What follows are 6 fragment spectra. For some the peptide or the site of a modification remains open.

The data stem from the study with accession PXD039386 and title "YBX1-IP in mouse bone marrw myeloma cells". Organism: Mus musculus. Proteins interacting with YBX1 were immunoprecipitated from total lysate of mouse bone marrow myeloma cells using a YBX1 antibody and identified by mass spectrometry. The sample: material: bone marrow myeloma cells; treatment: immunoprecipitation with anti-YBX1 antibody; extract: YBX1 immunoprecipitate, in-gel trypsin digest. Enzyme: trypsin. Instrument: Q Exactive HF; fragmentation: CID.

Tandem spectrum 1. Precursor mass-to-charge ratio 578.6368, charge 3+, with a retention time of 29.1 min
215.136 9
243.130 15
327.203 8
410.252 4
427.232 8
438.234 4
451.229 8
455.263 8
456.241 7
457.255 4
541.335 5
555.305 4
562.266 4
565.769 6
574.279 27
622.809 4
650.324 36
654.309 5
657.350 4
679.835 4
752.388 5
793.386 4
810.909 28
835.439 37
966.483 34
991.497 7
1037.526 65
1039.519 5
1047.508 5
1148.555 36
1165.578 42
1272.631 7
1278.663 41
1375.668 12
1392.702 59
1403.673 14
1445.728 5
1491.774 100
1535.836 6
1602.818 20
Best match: LEVNLQAMK[+57.0215]AQFER (0.75)
Assignments:
215.136 9 a2
243.130 15 b2
327.203 8 VNL internal
410.252 4 ?
427.232 8 NLQA internal
438.234 4 b4-H2O
451.229 8 y3
455.263 8 VNLQ internal
456.241 7 b4
457.255 4 ?
541.335 5 ?
555.305 4 ?
562.266 4 y4-NH3
565.769 6 ?
574.279 27 y9-H2O++
622.809 4 ?
650.324 36 y5
654.309 5 ?
657.350 4 ?
679.835 4 ?
752.388 5 ?
793.386 4 ?
810.909 28 y13++
835.439 37 y6
966.483 34 y7
991.497 7 ?
1037.526 65 y8
1039.519 5 ?
1047.508 5 ?
1148.555 36 y9-NH3
1165.578 42 y9
1272.631 7 ?
1278.663 41 y10
1375.668 12 y11-NH3
1392.702 59 y11
1403.673 14 ?
1445.728 5 ?
1491.774 100 y12
1535.836 6 ?
1602.818 20 y13-H2O

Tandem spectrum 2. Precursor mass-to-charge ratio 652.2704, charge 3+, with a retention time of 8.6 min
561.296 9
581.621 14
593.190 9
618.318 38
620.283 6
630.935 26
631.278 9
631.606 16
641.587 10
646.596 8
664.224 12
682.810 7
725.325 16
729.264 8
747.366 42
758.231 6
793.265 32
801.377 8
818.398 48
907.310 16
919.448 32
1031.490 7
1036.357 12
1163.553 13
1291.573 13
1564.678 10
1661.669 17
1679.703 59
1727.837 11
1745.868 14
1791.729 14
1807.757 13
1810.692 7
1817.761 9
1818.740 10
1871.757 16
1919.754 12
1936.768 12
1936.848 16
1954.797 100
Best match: M[+15.9949]QN[+0.9840]DSAENETAEGEEKR (0.85); M[+15.9949]Q[+0.9840]NDSAENETAEGEEKR (0.10)
Assignments for the first candidate:
561.296 9 y4
581.621 14 ?
593.190 9 b5
618.318 38 y5
620.283 6 ?
630.935 26 precursor-CH4SO+++
631.278 9 ?
631.606 16 ?
641.587 10 ?
646.596 8 precursor-NH3+++
664.224 12 b6
682.810 7 ?
725.325 16 y13++
729.264 8 b7-CH4SO
747.366 42 y6
758.231 6 ?
793.265 32 b7
801.377 8 y7-NH3
818.398 48 y7
907.310 16 b8
919.448 32 y8
1031.490 7 ?
1036.357 12 b9
1163.553 13 ?
1291.573 13 y11
1564.678 10 y14
1661.669 17 y15-H2O
1679.703 59 y15
1727.837 11 ?
1745.868 14 ?
1791.729 14 ?
1807.757 13 y16
1810.692 7 ?
1817.761 9 ?
1818.740 10 ?
1871.757 16 ?
1919.754 12 ?
1936.768 12 ?
1936.848 16 ?
1954.797 100 precursor

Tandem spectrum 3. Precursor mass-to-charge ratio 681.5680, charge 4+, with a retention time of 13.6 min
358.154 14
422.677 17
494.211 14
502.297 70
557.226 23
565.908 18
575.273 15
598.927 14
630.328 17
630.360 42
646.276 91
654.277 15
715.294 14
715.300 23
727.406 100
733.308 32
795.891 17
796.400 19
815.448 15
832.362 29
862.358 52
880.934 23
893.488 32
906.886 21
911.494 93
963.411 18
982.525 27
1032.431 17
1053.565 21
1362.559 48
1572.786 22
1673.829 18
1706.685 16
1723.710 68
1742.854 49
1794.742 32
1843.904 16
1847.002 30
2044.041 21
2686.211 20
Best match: SRDESASETS[-18.0106]TPSEHSAAPSPQVEVR (0.15); SRDESASETSTPSEHS[-18.0106]AAPSPQVEVR (0.10); SRDESASETST[-18.0106]PSEHSAAPSPQVEVR (0.10)
Assignments for the first candidate:
358.154 14 b7-H2O++
422.677 17 b8-H2O++
494.211 14 ?
502.297 70 y4
557.226 23 b5-H2O
565.908 18 ?
575.273 15 ?
598.927 14 ?
630.328 17 y12-H2O++
630.360 42 y5
646.276 91 b6
654.277 15 ?
715.294 14 b14-NH3++
715.300 23 b7-H2O
727.406 100 y6
733.308 32 b7
795.891 17 y15++
796.400 19 ?
815.448 15 ?
832.362 29 ?
862.358 52 b8
880.934 23 y17++
893.488 32 y8-H2O
906.886 21 b18++
911.494 93 y8
963.411 18 b9
982.525 27 y9
1032.431 17 b10
1053.565 21 y10
1362.559 48 ?
1572.786 22 y15-H2O
1673.829 18 y16-H2O
1706.685 16 ?
1723.710 68 b17-H2O
1742.854 49 y17-H2O
1794.742 32 b18-H2O
1843.904 16 y18-H2O
1847.002 30 ?
2044.041 21 ?
2686.211 20 ?

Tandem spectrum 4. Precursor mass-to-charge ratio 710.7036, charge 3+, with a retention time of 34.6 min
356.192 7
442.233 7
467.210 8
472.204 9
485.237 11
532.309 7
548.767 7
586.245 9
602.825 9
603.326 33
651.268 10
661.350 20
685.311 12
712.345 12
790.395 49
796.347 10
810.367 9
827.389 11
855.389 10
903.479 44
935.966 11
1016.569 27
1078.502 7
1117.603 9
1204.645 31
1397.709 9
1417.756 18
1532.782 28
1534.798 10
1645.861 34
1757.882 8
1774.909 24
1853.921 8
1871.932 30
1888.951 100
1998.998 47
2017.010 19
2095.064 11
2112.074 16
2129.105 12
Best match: LQNELDNVSTLLEEAEK[+57.0215]K (0.40); LQNELDNVSTLLEEAE[+57.0215]KK (0.25)
Assignments for the first candidate:
356.192 7 b3
442.233 7 LDNV internal
467.210 8 ?
472.204 9 NELD internal
485.237 11 b4
532.309 7 y4
548.767 7 ?
586.245 9 ?
602.825 9 y10++
603.326 33 ?
651.268 10 ?
661.350 20 y5
685.311 12 ?
712.345 12 ?
790.395 49 y6
796.347 10 ?
810.367 9 b7-NH3
827.389 11 b7
855.389 10 ?
903.479 44 y7
935.966 11 y16-H2O++
1016.569 27 y8
1078.502 7 ?
1117.603 9 y9
1204.645 31 y10
1397.709 9 ?
1417.756 18 y12
1532.782 28 y13
1534.798 10 ?
1645.861 34 y14
1757.882 8 y15-NH3
1774.909 24 y15
1853.921 8 ?
1871.932 30 y16-NH3
1888.951 100 y16
1998.998 47 y17-H2O
2017.010 19 y17
2095.064 11 ?
2112.074 16 ?
2129.105 12 ?

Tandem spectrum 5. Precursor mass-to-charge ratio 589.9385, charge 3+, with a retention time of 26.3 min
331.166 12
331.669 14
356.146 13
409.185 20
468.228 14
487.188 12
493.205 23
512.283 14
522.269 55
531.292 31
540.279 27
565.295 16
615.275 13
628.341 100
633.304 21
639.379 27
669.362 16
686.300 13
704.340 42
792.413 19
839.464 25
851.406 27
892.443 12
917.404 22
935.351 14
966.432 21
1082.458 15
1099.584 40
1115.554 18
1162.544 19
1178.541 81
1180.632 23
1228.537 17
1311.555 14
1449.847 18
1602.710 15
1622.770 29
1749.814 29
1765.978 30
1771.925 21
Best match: HTTSIFDDFAH[+57.0215]YEK (0.30); HTTSIFDDFAHYE[+57.0215]K (0.10)
Assignments for the first candidate:
331.166 12 ?
331.669 14 ?
356.146 13 ?
409.185 20 b4-H2O
468.228 14 ?
487.188 12 ?
493.205 23 ?
512.283 14 a5
522.269 55 b5-H2O
531.292 31 ?
540.279 27 b5
565.295 16 ?
615.275 13 ?
628.341 100 ?
633.304 21 y4
639.379 27 ?
669.362 16 ?
686.300 13 ?
704.340 42 y5
792.413 19 ?
839.464 25 ?
851.406 27 y6
892.443 12 ?
917.404 22 b8
935.351 14 ?
966.432 21 y7
1082.458 15 ?
1099.584 40 ?
1115.554 18 ?
1162.544 19 ?
1178.541 81 ?
1180.632 23 ?
1228.537 17 y9
1311.555 14 ?
1449.847 18 ?
1602.710 15 ?
1622.770 29 ?
1749.814 29 ?
1765.978 30 ?
1771.925 21 ?

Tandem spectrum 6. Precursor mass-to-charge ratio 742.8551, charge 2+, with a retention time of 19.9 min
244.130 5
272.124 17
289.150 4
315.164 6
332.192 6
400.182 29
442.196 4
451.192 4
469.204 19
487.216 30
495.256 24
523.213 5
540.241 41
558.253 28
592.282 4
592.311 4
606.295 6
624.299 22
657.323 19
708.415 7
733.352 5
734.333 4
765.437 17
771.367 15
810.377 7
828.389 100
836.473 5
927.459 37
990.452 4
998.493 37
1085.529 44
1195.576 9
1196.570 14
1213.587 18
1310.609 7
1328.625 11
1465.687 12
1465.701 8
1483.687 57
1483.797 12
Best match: [+57.0215]-VDQSAVGFEYQGK (0.75)
Assignments:
244.130 5 a2
272.124 17 b2
289.150 4 ?
315.164 6 y3-NH3
332.192 6 y3
400.182 29 b3
442.196 4 ?
451.192 4 ?
469.204 19 b4-H2O
487.216 30 b4
495.256 24 y4
523.213 5 ?
540.241 41 b5-H2O
558.253 28 b5
592.282 4 ?
592.311 4 ?
606.295 6 ?
624.299 22 y5
657.323 19 b6
708.415 7 ?
733.352 5 ?
734.333 4 ?
765.437 17 ?
771.367 15 y6
810.377 7 y7-H2O
828.389 100 y7
836.473 5 ?
927.459 37 y8
990.452 4 b9
998.493 37 y9
1085.529 44 y10
1195.576 9 y11-H2O
1196.570 14 ?
1213.587 18 y11
1310.609 7 y12-H2O
1328.625 11 ?
1465.687 12 ?
1465.701 8 ?
1483.687 57 ?
1483.797 12 ?